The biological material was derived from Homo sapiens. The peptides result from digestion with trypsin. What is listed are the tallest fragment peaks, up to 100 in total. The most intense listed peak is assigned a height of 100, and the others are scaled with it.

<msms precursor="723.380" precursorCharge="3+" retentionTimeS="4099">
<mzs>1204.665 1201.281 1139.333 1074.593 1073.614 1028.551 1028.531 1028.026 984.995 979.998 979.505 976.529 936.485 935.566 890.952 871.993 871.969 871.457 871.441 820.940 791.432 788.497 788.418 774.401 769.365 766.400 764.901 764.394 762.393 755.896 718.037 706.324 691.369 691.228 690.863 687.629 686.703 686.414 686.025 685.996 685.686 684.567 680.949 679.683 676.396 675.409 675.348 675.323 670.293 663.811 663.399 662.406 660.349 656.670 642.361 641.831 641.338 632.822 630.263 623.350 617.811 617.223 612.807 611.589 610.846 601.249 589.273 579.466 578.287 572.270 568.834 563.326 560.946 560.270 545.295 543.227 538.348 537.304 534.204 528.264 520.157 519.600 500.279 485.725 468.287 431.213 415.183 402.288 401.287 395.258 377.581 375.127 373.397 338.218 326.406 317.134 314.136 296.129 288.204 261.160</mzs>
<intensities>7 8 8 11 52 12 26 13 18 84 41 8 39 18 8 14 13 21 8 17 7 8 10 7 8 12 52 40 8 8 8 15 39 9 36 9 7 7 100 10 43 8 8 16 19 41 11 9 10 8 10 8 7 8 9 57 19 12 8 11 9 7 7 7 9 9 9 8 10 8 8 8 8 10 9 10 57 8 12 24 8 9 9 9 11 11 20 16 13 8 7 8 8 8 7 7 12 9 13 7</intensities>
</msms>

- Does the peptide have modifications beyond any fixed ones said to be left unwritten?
  Yes. Present: carbamidomethylation on C10.

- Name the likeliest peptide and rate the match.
  LPSETIFVGC[Carbamidomethyl]EFLHHLLR
Match confidence: near certain, 99%

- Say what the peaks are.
  261.160,y4-NH3^2
288.204,y2
314.136,int PSE
401.287,y3
415.183,int PSET
431.213,int SETI
468.287,y7^2
528.264,b5
538.348,y4
612.807,y9^2
623.350,b6-H2O
632.822,y10-NH3^2
641.338,b6
675.409,y5
685.686,y17^3
686.025,y17^3 M+1
690.863,y11^2
691.369,y11^2 M+1
755.896,y12-NH3^2
764.394,y12^2
764.901,y12^2 M+1
788.418,b7
788.497,y6
820.940,y13^2
871.457,y14^2
935.566,y7
979.505,y16^2
1028.026,y17^2
1028.531,y17^2 M+1